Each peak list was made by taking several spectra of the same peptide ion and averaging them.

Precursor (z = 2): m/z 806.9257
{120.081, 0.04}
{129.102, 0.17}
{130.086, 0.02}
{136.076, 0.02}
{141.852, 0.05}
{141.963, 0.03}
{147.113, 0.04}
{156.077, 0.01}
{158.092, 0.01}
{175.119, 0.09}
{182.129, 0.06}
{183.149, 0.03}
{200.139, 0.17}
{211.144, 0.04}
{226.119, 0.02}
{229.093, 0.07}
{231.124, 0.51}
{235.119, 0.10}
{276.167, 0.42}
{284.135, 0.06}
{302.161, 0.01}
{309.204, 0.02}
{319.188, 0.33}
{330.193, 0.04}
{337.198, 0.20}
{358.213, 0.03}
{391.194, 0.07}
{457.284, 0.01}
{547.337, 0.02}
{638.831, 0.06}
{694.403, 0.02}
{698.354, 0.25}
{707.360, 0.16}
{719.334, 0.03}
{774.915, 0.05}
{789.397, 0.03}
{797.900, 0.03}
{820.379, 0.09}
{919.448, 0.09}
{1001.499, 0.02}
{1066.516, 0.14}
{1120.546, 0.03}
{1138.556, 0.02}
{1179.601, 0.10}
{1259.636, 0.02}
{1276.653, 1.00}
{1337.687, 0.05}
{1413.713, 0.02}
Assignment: AKHPLFVTNVDDTR
Match confidence: 99%
Modifications: none
Formula: C71H113N21O22
Calculated monoisotopic mass: 1611.8369 Da
Bond coverage: 10 of 13
Source protein: NADH-quinone oxidoreductase subunit G (nuoG, P33602)
Residues the ladder does not order: A1-K2, N9-D11
Fragment ions:
m/z 120.081: imm. F
m/z 158.092: y(1)-NH3
m/z 175.119: y(1)
m/z 182.129: b(2)-H2O
m/z 183.149: int PL-CO
m/z 200.139: b(2)
m/z 211.144: int PL
m/z 235.119: int HP
m/z 276.167: y(2)
m/z 309.204: a(3)
m/z 319.188: b(3)-H2O
m/z 337.198: b(3)
m/z 358.213: int PLF
m/z 391.194: y(3)
m/z 457.284: int PLFV
m/z 547.337: b(5)
m/z 638.831: y(11)++
m/z 694.403: b(6)
m/z 698.354: y(12)-H2O++
m/z 707.360: y(12)++
m/z 719.334: y(6)
m/z 820.379: y(7)
m/z 919.448: y(8)
m/z 1066.516: y(9)
m/z 1179.601: y(10)
m/z 1259.636: y(11)-NH3
m/z 1276.653: y(11)
m/z 1337.687: b(12)
m/z 1413.713: y(12)

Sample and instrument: The sample comes from Escherichia coli. Fragmented using HCD.